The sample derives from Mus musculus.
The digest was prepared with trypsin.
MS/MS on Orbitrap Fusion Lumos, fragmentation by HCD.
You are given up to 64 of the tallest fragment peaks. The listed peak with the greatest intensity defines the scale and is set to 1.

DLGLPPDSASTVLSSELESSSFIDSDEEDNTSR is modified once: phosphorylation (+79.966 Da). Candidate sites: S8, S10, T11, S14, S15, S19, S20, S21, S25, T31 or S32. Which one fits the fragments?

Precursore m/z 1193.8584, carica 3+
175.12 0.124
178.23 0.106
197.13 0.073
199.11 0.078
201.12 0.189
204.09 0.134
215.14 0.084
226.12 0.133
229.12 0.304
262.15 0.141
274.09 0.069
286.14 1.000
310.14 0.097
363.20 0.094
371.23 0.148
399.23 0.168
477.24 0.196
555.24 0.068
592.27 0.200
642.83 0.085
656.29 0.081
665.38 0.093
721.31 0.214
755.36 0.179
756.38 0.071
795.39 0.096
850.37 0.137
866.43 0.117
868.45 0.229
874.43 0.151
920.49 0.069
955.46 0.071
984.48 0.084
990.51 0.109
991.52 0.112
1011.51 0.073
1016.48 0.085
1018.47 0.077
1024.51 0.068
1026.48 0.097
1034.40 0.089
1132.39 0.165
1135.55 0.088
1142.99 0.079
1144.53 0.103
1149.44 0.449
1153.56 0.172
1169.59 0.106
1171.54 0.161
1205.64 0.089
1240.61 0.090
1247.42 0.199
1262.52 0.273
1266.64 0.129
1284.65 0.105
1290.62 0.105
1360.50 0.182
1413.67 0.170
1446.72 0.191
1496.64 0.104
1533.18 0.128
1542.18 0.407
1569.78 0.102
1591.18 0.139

Assigned site S25: DLGLPPDSASTVLSSELESSSFIDS(ph)DEEDNTSR. When tested against y9 at 1132.39, y10 at 1247.42 and y11 at 1360.50, the placement at S25 holds and the placement at S21 does not. y9 at 1132.39, y10 at 1247.42 and y11 at 1360.50 will fit S25 but will not fit S20. Fits S25, not S19: y9 at 1132.39, y10 at 1247.42 and y11 at 1360.50.

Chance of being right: 99%
Matched peaks: 175.12 [y1], 201.12 [a2], 229.12 [b2], 262.15 [y2], 286.14 [b3], 310.14 [internal PPD], 363.20 [y3], 371.23 [a4], 399.23 [b4], 477.24 [y4], 555.24 [internal PPDSAS], 592.27 [y5], 721.31 [y6], 795.39 [b8], 850.37 [y7], 866.43 [b9], 1034.40 [y9-H3PO4], 1132.39 [y9], 1149.44 [y10-H3PO4], 1247.42 [y10], 1262.52 [y11-H3PO4], 1360.50 [y11], 1542.18 [y29-H3PO4(2+)], 1569.78 [b16], 1591.18 [y29(2+)]